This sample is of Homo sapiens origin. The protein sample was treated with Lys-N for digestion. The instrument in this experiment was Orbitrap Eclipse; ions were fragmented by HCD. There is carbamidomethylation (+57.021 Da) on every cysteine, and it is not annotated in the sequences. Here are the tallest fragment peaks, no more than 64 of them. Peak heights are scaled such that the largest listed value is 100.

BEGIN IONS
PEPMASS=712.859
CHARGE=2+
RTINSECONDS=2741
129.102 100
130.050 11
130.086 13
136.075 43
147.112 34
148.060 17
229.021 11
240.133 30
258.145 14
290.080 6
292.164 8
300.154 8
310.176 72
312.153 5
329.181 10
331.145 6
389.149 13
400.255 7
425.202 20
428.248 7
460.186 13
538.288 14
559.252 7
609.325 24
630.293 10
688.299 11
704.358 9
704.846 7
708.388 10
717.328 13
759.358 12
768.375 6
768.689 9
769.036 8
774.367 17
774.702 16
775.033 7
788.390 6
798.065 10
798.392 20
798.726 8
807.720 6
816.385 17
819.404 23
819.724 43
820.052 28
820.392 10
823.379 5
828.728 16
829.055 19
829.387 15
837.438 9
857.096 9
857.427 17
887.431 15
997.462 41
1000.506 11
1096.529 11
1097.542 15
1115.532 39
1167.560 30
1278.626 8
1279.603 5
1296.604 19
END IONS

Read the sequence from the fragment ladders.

The precursor appears at m/z 712.859 with charge 2+; its neutral mass is 1423.703 Da.

y series, read from the C-terminus, starting from water plus a proton (19.018):
y1 147.112: +128.094 = K
y2 310.176: +163.064 = Y
y3 425.202: +115.026 = D
y4 538.288: +113.086 = L/I
y5 609.325: +71.037 = A
y6 708.388: +99.063 = V
y7 837.438: +129.050 = E
y8 997.462: +160.024 = C(+57.02)
y9 1096.529: +99.067 = V
y10 1167.560: +71.031 = A
y11 1296.604: +129.044 = E
From the last y ion to the whole peptide (MH+): 128.11 = K

b fragments, read from the N-terminus, starting with one proton (1.007):
b2 258.145: +257.138 = possibly E + K, or R + T (order not shown)
b3 329.181: +71.036 = A
b4 428.248: +99.067 = V
b6 717.328: +289.080 = possibly C(+57.02) + E (order not shown)
b7 816.385: +99.057 = V
b8 887.431: +71.046 = A
b9 1000.506: +113.075 = L/I
b10 1115.532: +115.026 = D
Subtract the last b ion from the whole peptide (MH+, less water): 291.17 = possibly K + Y (order not shown)

Sequence matched: KEAVCEVALDYK (theoretical mass 1423.702 Da). The mass differences alone cannot distinguish L from I.

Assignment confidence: 0.99
Matched peaks: y1-H2O 129.10; y1-NH3 130.09; Y immonium 136.08; y1 147.11; b2-H2O 240.13; b2 258.15; int. CE 290.08; y2-H2O 292.16; int. EAV 300.15; y2 310.18; b3-NH3 312.15; b3 329.18; int. AVC 331.15; int. VCE 389.15; a4 400.26; y3 425.20; b4 428.25; int. EAVC 460.19; y4 538.29; y5 609.33; p-NH3²⁺ 704.36; y6 708.39; b6 717.33; a7 788.39; b7-H2O 798.39; b7 816.39; y7-NH3 820.39; y7 837.44; b8 887.43; y8 997.46; b9 1000.51; y9 1096.53; b10-H2O 1097.54; b10 1115.53; y10 1167.56; b11 1278.63; y11-NH3 1279.60; y11 1296.60